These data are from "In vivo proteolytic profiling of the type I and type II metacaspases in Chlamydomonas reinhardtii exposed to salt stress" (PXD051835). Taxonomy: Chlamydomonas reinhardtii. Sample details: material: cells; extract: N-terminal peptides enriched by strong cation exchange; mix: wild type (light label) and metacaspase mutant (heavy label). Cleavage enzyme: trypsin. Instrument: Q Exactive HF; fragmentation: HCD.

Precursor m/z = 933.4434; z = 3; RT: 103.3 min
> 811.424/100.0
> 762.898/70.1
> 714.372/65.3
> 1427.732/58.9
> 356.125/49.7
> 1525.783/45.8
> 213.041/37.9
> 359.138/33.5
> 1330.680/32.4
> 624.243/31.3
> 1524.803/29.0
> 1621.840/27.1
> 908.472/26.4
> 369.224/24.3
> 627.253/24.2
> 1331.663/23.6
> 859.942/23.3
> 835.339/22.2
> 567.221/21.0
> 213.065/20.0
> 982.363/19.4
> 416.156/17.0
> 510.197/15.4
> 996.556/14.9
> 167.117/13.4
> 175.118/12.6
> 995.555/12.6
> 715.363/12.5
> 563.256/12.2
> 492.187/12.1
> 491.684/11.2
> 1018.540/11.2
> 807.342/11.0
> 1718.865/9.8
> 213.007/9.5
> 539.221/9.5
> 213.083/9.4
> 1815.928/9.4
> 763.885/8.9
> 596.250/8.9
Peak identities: y1 at 175.12, y3 at 369.22, y12 at 1018.54, y16 at 1330.68, y17 at 1427.73, y17(2+) at 714.37, y18 at 1524.80, y18(2+) at 762.90, y19 at 1621.84, y19(2+) at 811.42, y20(2+) at 859.94, y21 at 1815.93, y21(2+) at 908.47, b3-NH3 at 356.13, b5-NH3 at 510.20, b6-NH3 at 567.22, b7-NH3 at 624.24, b10-NH3 at 835.34, internal M(+15.99)PGG at 359.14
Candidates:
  QPM(+15.99)PGGGPGGMPPPPPPGASGGGGGGPPLPPR (prob. 90%)
PTMs: oxidation on M3; Chemical formula: C122H188N36O36S2; Calculated mass: 2797.3428 Da; Precursor error: -12.3 ppm; Explained intensity: 66%; Bonds covered: 9 of 31; From protein: Splicing factor 3A subunit 1 (CHLRE_06g307450v5, A0A2K3DRF1); Position in protein: 699-730; Species: Chlamydomonas reinhardtii